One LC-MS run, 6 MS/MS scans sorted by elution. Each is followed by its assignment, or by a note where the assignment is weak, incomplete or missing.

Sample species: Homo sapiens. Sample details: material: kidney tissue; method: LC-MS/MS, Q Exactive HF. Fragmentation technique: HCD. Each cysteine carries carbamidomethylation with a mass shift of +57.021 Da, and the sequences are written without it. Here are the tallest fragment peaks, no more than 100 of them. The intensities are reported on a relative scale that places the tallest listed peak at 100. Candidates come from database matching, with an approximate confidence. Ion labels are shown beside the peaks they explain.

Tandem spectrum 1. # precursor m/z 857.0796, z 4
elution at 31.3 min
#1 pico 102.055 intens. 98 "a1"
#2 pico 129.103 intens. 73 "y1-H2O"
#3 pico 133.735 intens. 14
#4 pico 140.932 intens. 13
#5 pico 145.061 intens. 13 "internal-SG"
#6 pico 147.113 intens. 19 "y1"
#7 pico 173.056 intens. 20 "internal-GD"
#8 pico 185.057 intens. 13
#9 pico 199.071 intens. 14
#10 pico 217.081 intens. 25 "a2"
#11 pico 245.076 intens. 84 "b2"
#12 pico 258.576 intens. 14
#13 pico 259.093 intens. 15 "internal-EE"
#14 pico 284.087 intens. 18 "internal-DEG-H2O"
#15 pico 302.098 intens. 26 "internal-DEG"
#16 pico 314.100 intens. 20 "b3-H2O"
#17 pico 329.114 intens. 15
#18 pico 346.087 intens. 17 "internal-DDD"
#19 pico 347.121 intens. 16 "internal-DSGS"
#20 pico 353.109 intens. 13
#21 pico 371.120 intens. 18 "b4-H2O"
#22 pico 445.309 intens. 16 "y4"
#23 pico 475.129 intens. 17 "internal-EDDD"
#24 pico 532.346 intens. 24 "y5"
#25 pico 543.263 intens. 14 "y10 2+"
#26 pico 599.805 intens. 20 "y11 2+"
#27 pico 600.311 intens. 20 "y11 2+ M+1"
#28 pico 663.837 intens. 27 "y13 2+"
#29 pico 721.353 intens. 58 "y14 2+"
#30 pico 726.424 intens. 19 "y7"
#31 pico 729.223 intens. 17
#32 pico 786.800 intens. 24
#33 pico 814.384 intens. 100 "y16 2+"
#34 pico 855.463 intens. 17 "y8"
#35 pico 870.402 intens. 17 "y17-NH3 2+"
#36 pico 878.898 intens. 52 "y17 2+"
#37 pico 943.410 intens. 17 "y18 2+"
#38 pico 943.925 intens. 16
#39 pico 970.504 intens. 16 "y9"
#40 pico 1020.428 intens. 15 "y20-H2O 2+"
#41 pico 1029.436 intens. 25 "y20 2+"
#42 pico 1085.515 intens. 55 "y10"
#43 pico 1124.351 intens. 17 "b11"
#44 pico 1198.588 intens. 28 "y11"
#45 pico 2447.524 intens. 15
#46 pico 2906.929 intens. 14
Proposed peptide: EDSGSDSSEDDDEGDEEGEDGALDDEGHSGIKK - 99%
Modifications: none; Calculated monoisotopic mass: 3424.2942 Da; Matched intensity: 85%; Taxon: Homo sapiens

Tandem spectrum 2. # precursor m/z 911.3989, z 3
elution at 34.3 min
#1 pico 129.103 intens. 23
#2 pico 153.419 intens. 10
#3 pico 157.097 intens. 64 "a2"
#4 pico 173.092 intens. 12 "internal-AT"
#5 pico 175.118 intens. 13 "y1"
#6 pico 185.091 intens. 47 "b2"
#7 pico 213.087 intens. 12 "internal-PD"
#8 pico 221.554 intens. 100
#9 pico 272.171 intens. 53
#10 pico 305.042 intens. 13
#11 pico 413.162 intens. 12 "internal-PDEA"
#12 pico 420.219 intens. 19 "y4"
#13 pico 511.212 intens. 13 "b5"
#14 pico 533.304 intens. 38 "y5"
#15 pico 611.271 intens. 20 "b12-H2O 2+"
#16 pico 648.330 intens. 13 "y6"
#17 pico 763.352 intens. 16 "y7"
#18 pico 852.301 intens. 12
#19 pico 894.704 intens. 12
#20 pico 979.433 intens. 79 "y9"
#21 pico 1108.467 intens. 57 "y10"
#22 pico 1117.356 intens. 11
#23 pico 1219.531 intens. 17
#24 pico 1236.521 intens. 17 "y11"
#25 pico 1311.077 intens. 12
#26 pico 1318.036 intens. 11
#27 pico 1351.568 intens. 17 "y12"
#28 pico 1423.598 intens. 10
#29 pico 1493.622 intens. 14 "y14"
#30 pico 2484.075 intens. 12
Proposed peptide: SPPDNKSPDEATAADQESEDDLSASR - 90%
Modifications: none; Calculated monoisotopic mass: 2731.1693 Da; Matched intensity: 61%; Taxon: Homo sapiens

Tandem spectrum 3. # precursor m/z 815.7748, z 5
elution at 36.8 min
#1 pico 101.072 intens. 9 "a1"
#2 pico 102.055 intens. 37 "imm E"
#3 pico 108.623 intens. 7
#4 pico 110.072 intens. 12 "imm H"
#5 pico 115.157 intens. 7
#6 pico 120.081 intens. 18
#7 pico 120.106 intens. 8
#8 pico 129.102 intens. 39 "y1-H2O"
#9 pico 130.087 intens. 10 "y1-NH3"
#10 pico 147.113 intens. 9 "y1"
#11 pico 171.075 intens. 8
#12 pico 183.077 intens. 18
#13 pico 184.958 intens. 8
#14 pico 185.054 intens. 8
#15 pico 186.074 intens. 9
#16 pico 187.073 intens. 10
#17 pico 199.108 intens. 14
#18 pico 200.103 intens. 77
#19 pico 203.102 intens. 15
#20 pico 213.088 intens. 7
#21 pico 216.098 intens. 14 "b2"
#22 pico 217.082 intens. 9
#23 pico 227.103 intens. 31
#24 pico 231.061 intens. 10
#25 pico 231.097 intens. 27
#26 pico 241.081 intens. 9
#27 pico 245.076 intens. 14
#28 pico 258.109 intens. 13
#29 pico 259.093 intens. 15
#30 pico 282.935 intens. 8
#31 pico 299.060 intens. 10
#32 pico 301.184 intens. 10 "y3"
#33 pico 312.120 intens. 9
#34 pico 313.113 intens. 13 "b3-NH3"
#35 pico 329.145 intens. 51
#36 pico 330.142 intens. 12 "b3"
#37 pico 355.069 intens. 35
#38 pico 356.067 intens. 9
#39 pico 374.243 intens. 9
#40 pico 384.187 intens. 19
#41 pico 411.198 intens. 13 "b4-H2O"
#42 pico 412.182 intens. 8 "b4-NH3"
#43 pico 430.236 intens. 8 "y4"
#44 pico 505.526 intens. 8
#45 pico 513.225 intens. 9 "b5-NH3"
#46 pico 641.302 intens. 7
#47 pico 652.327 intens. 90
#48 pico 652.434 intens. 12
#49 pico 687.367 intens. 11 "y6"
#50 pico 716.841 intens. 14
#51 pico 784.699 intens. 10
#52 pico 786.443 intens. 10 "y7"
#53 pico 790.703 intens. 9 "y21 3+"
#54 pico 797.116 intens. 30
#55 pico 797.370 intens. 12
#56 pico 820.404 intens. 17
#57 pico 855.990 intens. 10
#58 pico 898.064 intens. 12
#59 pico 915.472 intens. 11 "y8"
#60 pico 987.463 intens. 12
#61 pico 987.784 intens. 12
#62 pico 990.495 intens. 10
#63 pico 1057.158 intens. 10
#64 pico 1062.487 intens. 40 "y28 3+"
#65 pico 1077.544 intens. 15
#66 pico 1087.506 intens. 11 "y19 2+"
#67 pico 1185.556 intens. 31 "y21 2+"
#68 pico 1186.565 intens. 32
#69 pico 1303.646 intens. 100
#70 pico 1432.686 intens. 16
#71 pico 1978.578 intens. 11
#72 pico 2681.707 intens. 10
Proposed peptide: QSNVTEETPEGEEHHPVADTENKENEVEEVKEEGPK via the M+1 peak - 90%
Modifications: none; Calculated monoisotopic mass: 4072.8257 Da; Matched intensity: 26%; Taxon: Homo sapiens

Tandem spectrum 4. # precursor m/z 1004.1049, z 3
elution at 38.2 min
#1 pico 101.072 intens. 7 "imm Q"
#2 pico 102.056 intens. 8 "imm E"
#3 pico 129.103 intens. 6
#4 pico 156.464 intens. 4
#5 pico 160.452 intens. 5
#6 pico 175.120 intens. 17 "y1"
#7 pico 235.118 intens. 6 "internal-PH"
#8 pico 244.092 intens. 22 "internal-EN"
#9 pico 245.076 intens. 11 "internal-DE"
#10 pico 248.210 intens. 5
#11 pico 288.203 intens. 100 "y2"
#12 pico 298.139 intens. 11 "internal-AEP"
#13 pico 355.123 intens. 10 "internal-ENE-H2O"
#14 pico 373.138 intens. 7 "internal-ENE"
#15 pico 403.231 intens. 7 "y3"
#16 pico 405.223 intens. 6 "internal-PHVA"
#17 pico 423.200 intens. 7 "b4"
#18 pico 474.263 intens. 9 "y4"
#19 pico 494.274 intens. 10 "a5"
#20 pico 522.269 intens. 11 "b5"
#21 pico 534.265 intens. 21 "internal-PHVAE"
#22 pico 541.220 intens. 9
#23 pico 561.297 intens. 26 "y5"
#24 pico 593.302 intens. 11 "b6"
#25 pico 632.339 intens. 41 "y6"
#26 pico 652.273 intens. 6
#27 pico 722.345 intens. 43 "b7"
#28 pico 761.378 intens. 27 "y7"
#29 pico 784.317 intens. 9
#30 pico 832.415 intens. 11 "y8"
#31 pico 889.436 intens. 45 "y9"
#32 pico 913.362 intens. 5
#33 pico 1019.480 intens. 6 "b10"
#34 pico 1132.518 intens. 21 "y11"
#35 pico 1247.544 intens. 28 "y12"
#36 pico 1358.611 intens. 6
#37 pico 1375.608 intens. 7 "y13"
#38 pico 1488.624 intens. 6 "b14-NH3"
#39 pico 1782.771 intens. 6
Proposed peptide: STPHVAEPAENEQDEQDENGAEASADLR via the M+1 peak - 90%
Modifications: none; Calculated monoisotopic mass: 3008.2868 Da; Matched intensity: 90%; Taxon: Homo sapiens

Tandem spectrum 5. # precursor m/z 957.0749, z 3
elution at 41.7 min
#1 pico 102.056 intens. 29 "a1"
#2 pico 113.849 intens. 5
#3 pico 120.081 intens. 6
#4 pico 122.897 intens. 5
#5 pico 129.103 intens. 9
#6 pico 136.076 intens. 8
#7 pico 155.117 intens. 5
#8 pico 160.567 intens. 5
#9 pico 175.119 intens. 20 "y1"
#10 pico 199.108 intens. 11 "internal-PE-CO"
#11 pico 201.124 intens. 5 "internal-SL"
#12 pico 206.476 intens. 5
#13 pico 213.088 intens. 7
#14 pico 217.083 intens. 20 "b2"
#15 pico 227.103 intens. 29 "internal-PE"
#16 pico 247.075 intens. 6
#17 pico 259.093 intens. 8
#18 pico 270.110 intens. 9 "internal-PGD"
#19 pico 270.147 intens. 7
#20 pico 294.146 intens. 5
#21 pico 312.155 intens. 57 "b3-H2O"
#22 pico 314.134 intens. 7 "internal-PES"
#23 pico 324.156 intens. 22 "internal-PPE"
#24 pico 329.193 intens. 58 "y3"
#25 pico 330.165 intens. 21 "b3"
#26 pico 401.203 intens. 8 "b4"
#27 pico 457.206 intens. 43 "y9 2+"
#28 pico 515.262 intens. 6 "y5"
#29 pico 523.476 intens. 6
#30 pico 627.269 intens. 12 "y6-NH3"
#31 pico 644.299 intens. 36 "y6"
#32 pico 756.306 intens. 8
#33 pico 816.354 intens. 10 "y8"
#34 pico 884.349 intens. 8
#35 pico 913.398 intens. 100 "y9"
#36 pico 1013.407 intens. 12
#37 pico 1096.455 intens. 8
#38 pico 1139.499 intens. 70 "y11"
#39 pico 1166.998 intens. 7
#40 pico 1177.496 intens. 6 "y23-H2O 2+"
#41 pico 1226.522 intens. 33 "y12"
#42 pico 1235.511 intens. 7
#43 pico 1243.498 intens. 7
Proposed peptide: ESLAPPESTDEGAETESPEPGDEGEPGR - 90%
Modifications: none; Calculated monoisotopic mass: 2868.2057 Da; Matched intensity: 81%; Taxon: Homo sapiens

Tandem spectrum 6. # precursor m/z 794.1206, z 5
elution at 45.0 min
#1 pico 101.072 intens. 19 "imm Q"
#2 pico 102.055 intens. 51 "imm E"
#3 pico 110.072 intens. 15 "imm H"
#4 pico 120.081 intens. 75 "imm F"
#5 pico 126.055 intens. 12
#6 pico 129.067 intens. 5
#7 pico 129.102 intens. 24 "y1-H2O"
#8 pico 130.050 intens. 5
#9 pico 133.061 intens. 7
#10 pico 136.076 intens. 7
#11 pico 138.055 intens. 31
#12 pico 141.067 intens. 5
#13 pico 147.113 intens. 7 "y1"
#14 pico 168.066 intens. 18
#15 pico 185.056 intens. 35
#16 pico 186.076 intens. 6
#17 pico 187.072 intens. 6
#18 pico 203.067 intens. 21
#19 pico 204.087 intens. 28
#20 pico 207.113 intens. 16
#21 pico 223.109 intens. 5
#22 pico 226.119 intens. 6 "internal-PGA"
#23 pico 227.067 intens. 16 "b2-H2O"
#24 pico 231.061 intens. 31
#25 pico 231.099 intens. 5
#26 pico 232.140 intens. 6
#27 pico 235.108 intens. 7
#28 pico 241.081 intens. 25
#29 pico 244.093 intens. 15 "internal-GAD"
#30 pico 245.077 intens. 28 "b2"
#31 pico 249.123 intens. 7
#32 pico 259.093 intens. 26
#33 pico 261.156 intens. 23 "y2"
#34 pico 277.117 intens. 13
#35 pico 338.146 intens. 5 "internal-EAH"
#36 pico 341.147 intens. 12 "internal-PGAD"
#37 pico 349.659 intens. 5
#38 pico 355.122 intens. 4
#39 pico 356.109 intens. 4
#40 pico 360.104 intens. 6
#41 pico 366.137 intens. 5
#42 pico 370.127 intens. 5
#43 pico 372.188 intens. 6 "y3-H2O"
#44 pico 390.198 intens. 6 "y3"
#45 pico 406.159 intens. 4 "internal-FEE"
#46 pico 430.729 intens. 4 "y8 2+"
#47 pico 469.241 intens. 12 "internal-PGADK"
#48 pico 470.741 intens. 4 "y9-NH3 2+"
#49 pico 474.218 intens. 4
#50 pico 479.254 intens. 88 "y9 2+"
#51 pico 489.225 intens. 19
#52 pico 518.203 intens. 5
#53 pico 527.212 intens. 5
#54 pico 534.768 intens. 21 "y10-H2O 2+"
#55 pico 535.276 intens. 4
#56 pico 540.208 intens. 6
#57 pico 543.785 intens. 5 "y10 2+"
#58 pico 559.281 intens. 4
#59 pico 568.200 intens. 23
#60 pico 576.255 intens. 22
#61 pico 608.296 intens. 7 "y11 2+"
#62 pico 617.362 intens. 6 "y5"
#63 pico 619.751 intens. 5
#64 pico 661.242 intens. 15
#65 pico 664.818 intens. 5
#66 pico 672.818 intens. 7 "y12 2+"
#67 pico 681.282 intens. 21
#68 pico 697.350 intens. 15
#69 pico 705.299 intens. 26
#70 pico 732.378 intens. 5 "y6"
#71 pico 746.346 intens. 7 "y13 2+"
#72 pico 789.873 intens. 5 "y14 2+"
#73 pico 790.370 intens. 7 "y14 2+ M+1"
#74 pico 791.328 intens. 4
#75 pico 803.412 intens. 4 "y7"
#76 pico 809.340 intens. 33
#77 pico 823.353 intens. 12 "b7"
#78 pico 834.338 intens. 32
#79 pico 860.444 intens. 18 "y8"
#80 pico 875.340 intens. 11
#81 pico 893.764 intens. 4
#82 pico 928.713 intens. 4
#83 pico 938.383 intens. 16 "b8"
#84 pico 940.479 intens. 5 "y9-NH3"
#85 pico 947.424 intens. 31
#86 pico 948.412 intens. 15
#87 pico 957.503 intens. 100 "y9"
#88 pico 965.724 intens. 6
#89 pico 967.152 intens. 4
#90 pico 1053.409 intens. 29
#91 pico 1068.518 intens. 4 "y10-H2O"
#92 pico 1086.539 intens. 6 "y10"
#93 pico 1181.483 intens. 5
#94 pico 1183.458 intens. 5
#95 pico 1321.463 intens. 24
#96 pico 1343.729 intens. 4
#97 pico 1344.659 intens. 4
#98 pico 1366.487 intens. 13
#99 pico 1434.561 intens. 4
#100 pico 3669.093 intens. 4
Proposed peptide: DEAHLQEDQ(deam)GEEECFHDCSASFEEEPGADKVENK - 65%; DEAHLQEDQGEEECFHDCSASFEEEPGADKVENK via the M+1 peak - 25%
The extra dalton could be deamidation or an isotope peak.
Taxon: Homo sapiens